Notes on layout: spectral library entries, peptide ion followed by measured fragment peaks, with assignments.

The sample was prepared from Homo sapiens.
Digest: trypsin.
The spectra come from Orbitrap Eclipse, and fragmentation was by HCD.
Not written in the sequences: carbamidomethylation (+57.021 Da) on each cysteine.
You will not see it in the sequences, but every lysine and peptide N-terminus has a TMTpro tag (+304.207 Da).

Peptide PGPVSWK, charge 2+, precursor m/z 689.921
(155.081, 66);(169.134, 73);(173.150, 48);(175.119, 126);(178.166, 47)
(179.169, 67);(181.607, 127);(181.614, 203);(197.128, 43);(230.170, 546)
(232.177, 129);(233.180, 197);(262.151, 200);(276.101, 99);(284.160, 46) int. PVS
(288.082, 43);(305.214, 810) cleaved tag;(323.208, 106);(348.257, 54);(351.202, 48)
(374.272, 72) a1;(388.288, 114);(406.262, 53);(418.299, 46);(420.242, 51)
(431.294, 97) a2;(451.320, 823) y1;(459.289, 565) b2;(538.352, 116);(548.373, 63)
(556.340, 43) b3;(564.297, 44);(567.305, 49);(627.415, 477) a4;(635.405, 121)
(637.400, 495) y2;(655.410, 599) b4;(714.446, 77) a5;(724.432, 999) y3;(742.442, 354) b5
(760.416, 62);(823.500, 73) y4;(882.516, 43);(900.525, 169) a6;(910.510, 90) b6-H2O
(914.491, 73);(918.504, 47);(919.509, 49);(920.552, 357) y5;(928.520, 113) b6
(959.533, 142);(977.573, 153) y6;(993.549, 47);(1058.554, 49);(1074.627, 357)
(1146.661, 68);(1149.669, 155);(1204.692, 47);(1217.697, 312);(1218.698, 557)
(1220.706, 320);(1221.706, 386);(1222.710, 451);(1223.715, 515)
Confidence in the match: secure